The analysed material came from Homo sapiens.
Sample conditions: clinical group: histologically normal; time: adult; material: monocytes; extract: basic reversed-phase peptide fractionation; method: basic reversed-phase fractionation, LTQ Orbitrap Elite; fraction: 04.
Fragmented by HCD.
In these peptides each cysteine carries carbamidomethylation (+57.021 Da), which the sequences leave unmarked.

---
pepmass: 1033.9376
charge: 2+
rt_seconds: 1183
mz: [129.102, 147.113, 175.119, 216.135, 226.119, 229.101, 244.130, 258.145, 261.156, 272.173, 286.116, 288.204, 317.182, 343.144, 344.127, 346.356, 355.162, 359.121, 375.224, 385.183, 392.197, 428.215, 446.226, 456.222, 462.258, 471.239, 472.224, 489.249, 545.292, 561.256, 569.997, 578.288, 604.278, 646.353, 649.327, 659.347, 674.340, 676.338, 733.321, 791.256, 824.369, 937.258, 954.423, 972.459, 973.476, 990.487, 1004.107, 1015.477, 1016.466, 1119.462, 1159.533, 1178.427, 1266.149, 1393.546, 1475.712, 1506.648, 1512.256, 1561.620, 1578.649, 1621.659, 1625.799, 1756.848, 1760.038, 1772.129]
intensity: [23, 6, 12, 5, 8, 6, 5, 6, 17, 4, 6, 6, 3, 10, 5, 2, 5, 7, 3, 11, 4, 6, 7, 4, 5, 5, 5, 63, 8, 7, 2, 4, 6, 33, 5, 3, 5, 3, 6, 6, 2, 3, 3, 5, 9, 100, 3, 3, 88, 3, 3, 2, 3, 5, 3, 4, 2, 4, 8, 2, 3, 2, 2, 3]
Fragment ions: 129.102: y1-H2O | 147.113: y1 | 244.130: y2-NH3 | 261.156: y2 | 317.182: b3 | 343.144: internal PMN | 344.127: internal DPM | 392.197: y3 | 428.215: b4-H2O | 446.226: b4 | 471.239: y4-H2O | 472.224: y4-NH3 | 489.249: y4 | 561.256: b5 | 604.278: y5 | 674.340: b6 | 733.321: y6 | 1119.462: y9 | 1393.546: y11 | 1561.620: b13-NH3 | 1578.649: b13 | 1621.659: y13
Match: TSKEDLNCQEEEDPMNK, very strong, 99%
Modifications: only the fixed ones | Molecular formula: C81H131N23O36S2 | Theoretical neutral mass: 2065.8568 Da | From protein: Eukaryotic translation initiation factor 3 subunit G (EIF3G, O75821) | Position in protein: 132-148 | Observed mass: 2065.861 Da | Order taken from the database: T1-K3, N7-C8, Q9-E11